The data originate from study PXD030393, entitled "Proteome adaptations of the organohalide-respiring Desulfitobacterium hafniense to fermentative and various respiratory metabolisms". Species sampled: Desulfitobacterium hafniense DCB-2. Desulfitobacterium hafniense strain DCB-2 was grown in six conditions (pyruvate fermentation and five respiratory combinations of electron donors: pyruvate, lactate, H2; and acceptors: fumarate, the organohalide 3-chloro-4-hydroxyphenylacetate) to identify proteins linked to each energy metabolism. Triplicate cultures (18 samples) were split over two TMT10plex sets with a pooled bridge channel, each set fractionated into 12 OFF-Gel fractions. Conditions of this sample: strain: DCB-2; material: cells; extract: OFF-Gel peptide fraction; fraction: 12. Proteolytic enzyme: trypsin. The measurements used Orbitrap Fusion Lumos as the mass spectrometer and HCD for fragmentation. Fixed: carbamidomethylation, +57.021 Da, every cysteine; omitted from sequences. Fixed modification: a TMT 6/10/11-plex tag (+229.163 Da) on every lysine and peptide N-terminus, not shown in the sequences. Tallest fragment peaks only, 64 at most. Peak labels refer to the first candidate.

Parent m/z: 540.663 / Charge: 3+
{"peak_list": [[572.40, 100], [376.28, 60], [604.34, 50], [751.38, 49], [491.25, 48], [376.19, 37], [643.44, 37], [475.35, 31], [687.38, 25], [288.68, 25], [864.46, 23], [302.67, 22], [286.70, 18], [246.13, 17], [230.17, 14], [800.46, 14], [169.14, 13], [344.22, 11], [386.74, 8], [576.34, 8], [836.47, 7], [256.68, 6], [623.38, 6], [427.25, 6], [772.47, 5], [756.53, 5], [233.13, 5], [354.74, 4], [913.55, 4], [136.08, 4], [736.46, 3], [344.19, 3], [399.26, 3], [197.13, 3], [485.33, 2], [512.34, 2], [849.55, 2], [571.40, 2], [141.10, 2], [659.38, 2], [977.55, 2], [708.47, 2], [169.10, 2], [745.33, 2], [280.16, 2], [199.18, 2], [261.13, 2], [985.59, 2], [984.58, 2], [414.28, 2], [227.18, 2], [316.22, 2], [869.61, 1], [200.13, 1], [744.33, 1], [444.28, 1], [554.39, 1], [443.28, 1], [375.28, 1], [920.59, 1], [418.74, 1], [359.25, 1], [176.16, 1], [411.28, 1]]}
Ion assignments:
376.28	y1
475.35	y2
572.40	y3
286.70	y3^2
643.44	y4
756.53	y5
869.61	y6
344.22	b1
491.25	b2
604.34	b3
751.38	b4
864.46	b5
977.55	b6
359.25	y1-NH3
554.39	y3-H2O
427.25	b2-CH4SO
687.38	b4-CH4SO
800.46	b5-CH4SO
913.55	b6-CH4SO
984.58	b7-CH4SO
316.22	a1
576.34	a3
836.47	a5
141.10	int AP-CO
169.10	int AP
169.14	int PV-CO
197.13	int PV
199.18	int IL-CO
227.18	int IL
233.13	int M(ox)I-CO
261.13	int M(ox)I
230.17	cleaved tag
985.59	b7-CH4SO 13C
Matches:
1) NM(ox)IM(ox)ILAPVK (confidence 0.99)
Elemental formula: C67[13C]8H132N14[15N]2O18S2; Cleavages seen: 9 of 9; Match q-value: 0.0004; Source protein: Translation initiation factor IF-3 (infC, B8FZK0); Taxon: Desulfitobacterium hafniense; Precursor neutral mass: 1618.967 Da; Stretches of unproven order: none